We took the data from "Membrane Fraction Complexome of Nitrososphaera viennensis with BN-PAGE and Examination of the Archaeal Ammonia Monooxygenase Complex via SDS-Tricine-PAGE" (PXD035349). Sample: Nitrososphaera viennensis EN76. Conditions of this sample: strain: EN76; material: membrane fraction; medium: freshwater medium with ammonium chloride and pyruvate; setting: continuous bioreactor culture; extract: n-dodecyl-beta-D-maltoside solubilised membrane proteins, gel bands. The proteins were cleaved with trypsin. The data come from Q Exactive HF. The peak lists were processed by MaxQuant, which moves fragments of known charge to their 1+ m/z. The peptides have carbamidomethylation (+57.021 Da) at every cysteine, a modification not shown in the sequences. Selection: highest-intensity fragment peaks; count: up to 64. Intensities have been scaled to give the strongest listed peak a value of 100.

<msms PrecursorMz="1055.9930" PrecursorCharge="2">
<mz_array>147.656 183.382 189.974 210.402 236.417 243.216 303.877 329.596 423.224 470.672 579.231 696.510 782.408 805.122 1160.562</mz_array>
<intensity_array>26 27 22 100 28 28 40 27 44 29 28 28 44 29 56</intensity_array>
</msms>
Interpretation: VFDSGIM[Oxidation]NAGASYPYVFEK
Conf.: uncertain, 60%
Fragment assignments:
423.224: y3
782.408: y6
1160.562: y10